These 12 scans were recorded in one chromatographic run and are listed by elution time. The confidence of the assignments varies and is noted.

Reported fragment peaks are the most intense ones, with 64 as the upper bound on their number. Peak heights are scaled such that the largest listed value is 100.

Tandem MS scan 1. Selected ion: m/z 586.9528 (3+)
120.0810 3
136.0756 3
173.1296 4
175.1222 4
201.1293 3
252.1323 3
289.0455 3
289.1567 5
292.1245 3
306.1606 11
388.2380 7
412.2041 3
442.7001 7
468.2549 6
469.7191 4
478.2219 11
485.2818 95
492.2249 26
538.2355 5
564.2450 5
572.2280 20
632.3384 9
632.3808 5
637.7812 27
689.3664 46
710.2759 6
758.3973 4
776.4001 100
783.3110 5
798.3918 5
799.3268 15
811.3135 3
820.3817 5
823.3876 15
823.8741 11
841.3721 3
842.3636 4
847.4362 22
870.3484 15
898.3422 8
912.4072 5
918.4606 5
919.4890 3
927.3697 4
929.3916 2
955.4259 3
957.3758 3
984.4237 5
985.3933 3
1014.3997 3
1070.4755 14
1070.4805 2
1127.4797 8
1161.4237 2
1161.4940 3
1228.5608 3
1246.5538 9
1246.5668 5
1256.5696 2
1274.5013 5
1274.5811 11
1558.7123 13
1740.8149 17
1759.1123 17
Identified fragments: y1 at 175.1222, y6 at 842.3636, y7 at 957.3758, y8 at 1070.4805, y9 at 1127.4797, y9²⁺ at 564.2450, y13²⁺ at 823.3876, b5 at 632.3384, b6 at 689.3664, b11 at 1274.5811, b11²⁺ at 637.7812, b11-H2O at 1256.5696, Y immonium at 136.0756
Peptide call: LC[Methylthio]LQKGIDPYPYM[Oxidation]R
Estimated confidence: uncertain, 40%
Could also be: other (uncertain, 60%)
Observed mass: 1757.837 Da

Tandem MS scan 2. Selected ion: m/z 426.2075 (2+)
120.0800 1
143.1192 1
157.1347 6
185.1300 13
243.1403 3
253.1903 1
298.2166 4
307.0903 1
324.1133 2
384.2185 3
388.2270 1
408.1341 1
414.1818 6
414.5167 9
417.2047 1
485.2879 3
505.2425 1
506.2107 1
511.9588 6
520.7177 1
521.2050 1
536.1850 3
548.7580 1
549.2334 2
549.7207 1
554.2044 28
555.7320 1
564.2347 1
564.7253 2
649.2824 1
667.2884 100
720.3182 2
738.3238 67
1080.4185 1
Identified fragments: y2 at 324.1133, y4 at 554.2044, y5 at 667.2884, y6 at 738.3238, b2 at 185.1300, b3 at 298.2166, y2-NH3 at 307.0903, y3-NH3 at 408.1341, y4-H2O at 536.1850, y5-H2O at 649.2824, y6-H2O at 720.3182, a2 at 157.1347, p-H2O²⁺ at 417.2047
Peptide call: IALETC[Methylthio]R
Estimated confidence: favoured, 80%
Could also be: other (outside chance, 20%)
Observed mass: 850.400 Da

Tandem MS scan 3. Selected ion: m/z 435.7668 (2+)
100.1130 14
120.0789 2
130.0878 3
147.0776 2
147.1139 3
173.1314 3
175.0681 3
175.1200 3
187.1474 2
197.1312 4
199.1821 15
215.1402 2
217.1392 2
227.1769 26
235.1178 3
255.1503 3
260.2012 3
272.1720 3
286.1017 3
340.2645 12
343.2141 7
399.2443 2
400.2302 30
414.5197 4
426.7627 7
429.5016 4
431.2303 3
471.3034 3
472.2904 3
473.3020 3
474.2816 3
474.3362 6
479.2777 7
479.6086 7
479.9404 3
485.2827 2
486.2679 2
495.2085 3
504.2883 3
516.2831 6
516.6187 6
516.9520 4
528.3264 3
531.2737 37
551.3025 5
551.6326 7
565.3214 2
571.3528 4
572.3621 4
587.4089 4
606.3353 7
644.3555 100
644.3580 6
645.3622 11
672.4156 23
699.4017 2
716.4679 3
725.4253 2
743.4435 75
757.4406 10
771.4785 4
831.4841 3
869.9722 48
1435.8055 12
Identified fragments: y1 at 175.1200, y3 at 343.2141, y4 at 400.2302, y5 at 531.2737, y6 at 644.3555, y7 at 757.4406, b2 at 227.1769, b3 at 340.2645, b4 at 471.3034, b5 at 528.3264, a2 at 199.1821, p-H2O²⁺ at 426.7627, y6 13C at 645.3622
Peptide call: LLLMGPAR
Estimated confidence: probable, 90%
Modifications: none | Backbone bonds with an ion: 6 of 7 | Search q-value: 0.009 | Observed mass: 869.519 Da

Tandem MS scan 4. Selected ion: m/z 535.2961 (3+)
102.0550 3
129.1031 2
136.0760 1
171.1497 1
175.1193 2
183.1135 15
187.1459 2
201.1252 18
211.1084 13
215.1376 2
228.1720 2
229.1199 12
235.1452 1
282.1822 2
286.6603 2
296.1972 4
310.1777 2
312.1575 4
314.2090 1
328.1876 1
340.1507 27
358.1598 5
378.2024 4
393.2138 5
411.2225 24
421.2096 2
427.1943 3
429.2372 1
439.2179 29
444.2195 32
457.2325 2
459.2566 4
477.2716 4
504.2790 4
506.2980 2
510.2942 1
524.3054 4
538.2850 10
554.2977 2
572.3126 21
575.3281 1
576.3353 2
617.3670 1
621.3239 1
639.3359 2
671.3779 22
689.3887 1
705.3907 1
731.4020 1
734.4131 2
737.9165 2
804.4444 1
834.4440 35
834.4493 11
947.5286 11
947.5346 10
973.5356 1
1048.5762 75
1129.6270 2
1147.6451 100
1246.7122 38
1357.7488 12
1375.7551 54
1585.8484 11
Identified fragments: y1 at 175.1193, y4 at 444.2195, y5 at 572.3126, y5²⁺ at 286.6603, y6 at 671.3779, y7 at 834.4493, y8 at 947.5286, y9 at 1048.5762, y10 at 1147.6451, y11 at 1246.7122, y12 at 1375.7551, y12³⁺ at 459.2566, y13²⁺ at 737.9165, b2 at 229.1199, b3 at 358.1598, b4 at 457.2325, y4-NH3 at 427.1943, y5-H2O at 554.2977, y10-H2O at 1129.6270, y12-H2O at 1357.7488, b2-H2O at 211.1084, b3-H2O at 340.1507, b4-H2O at 439.2179, b5-H2O at 538.2850, b6-H2O at 639.3359, a1 at 102.0550, a2 at 201.1252, a4 at 429.2372, int TL-CO at 187.1459, int TL at 215.1376, int VK at 228.1720, int VTL-H2O at 296.1972, int VEV-H2O at 310.1777, int VTL at 314.2090, int VEV at 328.1876, int TLY at 378.2024, int VTLY at 477.2716, Y immonium at 136.0760
Peptide call: EVEVVTLYVKPGDR
Estimated confidence: secure, 99%
Modifications: none | Backbone bonds with an ion: 11 of 13 | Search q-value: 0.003 | Observed mass: 1602.866 Da

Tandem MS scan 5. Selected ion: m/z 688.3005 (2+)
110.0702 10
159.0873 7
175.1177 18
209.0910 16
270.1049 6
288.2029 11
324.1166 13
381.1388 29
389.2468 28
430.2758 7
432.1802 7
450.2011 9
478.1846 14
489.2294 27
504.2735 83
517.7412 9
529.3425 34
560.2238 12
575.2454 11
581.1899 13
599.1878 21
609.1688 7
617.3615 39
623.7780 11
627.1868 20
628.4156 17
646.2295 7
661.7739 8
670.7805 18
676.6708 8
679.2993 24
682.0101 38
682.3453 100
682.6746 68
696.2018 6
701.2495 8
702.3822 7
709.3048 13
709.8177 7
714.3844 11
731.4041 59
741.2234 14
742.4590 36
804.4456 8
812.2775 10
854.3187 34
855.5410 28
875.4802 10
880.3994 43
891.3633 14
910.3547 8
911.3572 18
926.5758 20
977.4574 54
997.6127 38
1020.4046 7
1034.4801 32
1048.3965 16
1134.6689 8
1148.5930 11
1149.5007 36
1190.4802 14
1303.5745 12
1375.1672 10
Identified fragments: y1 at 175.1177, y2 at 288.2029, y3 at 389.2468, y4 at 504.2735, y5 at 617.3615, y6 at 731.4041, y7 at 880.3994, y8 at 977.4574, y8²⁺ at 489.2294, y9 at 1034.4801, y9²⁺ at 517.7412, y10 at 1149.5007, y10²⁺ at 575.2454, y11²⁺ at 623.7780, y6-NH3 at 714.3844, b2-H2O at 209.0910, b3-H2O at 324.1166, b4-H2O at 381.1388, b5-H2O at 478.1846, b6-H2O at 627.1868, b7-H2O at 741.2234, b8-H2O at 854.3187, p-H2O²⁺ at 679.2993, int PDG at 270.1049
Peptide call: EPDGPC[Methylthio]NIDTIR
Estimated confidence: secure, 99%
Modifications: methylthio (MMTS) blocking on C6 | Backbone bonds with an ion: 11 of 11 | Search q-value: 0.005 | Observed mass: 1374.586 Da

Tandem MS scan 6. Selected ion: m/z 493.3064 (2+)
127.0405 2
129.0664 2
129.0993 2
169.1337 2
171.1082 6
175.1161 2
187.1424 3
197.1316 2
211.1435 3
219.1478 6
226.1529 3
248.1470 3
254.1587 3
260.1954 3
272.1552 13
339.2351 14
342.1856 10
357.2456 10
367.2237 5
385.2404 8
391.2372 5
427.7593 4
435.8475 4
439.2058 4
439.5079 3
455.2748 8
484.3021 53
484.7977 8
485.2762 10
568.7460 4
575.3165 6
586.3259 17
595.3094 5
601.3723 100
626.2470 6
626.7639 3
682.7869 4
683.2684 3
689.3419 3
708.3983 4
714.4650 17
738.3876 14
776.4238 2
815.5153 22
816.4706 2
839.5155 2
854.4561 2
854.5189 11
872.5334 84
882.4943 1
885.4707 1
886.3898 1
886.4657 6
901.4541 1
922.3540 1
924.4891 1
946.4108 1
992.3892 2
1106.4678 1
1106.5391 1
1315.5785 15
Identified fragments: y2 at 260.1954, y3 at 391.2372, y5 at 601.3723, y6 at 714.4650, y7 at 815.5153, y8 at 872.5334, b2 at 171.1082, b3 at 272.1552, b4 at 385.2404, b8 at 839.5155, y1-H2O at 129.0993, y8-H2O at 854.5189, y8-H2O²⁺ at 427.7593, b3-H2O at 254.1587, b4-H2O at 367.2237, b7-H2O at 708.3983, a4 at 357.2456, p-H2O²⁺ at 484.3021, p-NH3²⁺ at 484.7977, int IP at 211.1435, int PIM at 342.1856, int IPIM at 455.2748
Peptide call: IGTIPIMLK
Estimated confidence: probable, 90%
Modifications: none | Backbone bonds with an ion: 7 of 8 | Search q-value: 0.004 | Observed mass: 984.598 Da

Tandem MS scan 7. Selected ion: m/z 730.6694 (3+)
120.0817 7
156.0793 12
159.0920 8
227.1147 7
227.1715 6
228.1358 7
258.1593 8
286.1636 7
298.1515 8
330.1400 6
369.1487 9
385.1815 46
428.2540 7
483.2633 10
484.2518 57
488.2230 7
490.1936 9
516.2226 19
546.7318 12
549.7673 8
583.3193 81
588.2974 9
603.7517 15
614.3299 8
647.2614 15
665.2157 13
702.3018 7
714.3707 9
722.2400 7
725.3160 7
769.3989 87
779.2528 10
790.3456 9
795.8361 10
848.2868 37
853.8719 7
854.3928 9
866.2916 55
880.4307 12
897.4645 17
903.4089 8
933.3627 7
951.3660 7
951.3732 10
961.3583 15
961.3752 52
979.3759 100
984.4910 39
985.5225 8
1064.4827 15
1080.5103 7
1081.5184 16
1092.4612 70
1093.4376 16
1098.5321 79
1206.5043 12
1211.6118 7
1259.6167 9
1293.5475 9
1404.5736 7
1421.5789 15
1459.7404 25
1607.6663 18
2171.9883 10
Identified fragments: none
Peptide call: no peptide assigned
Observed mass: 2188.986 Da

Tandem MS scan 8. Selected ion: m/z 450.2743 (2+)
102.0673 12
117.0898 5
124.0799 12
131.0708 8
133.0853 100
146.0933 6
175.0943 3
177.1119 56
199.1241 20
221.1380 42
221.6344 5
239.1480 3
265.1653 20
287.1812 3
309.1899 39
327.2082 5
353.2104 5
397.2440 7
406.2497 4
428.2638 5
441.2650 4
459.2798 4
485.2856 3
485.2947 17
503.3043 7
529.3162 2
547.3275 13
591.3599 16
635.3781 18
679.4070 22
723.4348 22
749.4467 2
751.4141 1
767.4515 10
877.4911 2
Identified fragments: none
Peptide call: no confident match
Observed mass: 898.534 Da

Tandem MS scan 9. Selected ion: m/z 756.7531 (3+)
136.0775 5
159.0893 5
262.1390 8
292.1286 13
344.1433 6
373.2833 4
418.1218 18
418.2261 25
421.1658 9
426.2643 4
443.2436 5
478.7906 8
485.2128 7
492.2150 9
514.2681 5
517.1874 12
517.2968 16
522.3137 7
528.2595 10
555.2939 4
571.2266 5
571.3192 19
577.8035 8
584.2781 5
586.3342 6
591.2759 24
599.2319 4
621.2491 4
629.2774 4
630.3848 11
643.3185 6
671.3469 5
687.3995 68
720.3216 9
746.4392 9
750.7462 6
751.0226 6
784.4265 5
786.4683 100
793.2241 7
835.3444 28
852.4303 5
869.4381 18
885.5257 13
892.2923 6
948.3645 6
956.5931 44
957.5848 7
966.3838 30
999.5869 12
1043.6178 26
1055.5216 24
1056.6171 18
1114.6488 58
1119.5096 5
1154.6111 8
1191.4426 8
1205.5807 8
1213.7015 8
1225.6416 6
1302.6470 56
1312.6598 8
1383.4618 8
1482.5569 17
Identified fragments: y3 at 373.2833, y6 at 746.4392, y8 at 956.5931, y8²⁺ at 478.7906, y9 at 1043.6178, y9²⁺ at 522.3137, y10 at 1114.6488, y11 at 1213.7015, b4 at 443.2436, b5 at 571.3192, b8 at 869.4381, b9 at 1055.5216, b9²⁺ at 528.2595, b10 at 1154.6111, b10²⁺ at 577.8035, b11 at 1225.6416, b12 at 1312.6598, b8-NH3 at 852.4303, p-H2O³⁺ at 750.7462, int PSNW at 485.2128, int PSNWV at 584.2781, W immonium at 159.0893, y8 13C at 957.5848
Peptide call: KQSVQPSNWVASPIEMILLK
Estimated confidence: probable, 90%
Modifications: none | Backbone bonds with an ion: 9 of 19 | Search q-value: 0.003 | Observed mass: 2267.237 Da

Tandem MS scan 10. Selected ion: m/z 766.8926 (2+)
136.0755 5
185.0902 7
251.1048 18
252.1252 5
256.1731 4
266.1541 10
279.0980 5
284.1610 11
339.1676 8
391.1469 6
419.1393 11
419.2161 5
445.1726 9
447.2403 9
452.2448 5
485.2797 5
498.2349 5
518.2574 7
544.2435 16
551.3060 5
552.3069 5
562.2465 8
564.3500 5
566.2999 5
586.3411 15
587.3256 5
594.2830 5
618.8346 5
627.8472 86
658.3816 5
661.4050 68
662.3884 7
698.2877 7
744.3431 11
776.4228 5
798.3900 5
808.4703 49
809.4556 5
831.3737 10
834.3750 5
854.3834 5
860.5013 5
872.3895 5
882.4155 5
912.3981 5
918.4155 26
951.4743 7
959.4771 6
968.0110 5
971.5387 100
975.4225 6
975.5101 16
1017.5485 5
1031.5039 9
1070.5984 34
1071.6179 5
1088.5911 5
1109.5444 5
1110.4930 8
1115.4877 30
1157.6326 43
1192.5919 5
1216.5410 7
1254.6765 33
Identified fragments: y4 at 564.3500, y5 at 661.4050, y6 at 808.4703, y7 at 971.5387, y8 at 1070.5984, y9 at 1157.6326, y10 at 1254.6765, y10²⁺ at 627.8472, b2 at 279.0980, b5 at 562.2465, b7 at 872.3895, y10-H2O²⁺ at 618.8346, b4-H2O at 445.1726, b5-H2O at 544.2435, b7-H2O at 854.3834, a2 at 251.1048, int PS at 185.0902, int PSV-H2O at 266.1541, int PSV at 284.1610, int PSVYF at 594.2830, Y immonium at 136.0755, y8 13C at 1071.6179
Peptide call: DYPSVYFPIYLR
Estimated confidence: secure, 98%
Modifications: none | Backbone bonds with an ion: 7 of 11 | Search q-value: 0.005 | Observed mass: 1531.771 Da

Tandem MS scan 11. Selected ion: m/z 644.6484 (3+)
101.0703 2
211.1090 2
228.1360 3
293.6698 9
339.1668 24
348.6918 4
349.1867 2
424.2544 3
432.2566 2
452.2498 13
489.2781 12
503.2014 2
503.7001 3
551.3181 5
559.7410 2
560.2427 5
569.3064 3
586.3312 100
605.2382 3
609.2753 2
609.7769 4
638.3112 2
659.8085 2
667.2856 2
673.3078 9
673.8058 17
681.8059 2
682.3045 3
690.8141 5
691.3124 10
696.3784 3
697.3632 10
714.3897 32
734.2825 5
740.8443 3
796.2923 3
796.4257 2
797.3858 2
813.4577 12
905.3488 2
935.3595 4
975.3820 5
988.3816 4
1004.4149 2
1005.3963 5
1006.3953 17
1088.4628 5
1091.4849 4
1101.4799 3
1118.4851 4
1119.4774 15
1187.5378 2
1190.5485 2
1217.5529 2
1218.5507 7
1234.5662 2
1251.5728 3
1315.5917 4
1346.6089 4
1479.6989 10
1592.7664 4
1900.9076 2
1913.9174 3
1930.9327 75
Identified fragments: none
Peptide call: no confident match
Observed mass: 1930.923 Da

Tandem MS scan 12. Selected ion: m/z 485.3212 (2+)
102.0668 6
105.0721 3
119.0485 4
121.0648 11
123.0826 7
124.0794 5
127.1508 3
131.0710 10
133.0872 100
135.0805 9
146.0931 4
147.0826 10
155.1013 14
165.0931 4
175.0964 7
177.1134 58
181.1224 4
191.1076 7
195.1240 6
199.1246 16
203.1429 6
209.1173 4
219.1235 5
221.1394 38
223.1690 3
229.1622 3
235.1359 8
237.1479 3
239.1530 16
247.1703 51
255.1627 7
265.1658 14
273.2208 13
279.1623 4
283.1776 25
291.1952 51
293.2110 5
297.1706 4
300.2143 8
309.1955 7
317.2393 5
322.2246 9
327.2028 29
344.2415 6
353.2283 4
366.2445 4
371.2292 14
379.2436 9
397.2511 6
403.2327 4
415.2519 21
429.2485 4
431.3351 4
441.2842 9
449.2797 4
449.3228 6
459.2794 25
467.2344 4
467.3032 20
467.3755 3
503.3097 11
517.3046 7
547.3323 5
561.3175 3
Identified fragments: none
Peptide call: not identified
Observed mass: 968.628 Da

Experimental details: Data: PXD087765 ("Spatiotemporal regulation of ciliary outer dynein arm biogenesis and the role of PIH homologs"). Organism: Trypanosoma brucei. Conditions of this sample: genotype: PIH1D1 RNAi knockdown. Cleavage enzyme: trypsin. The instrument was TripleTOF 5600.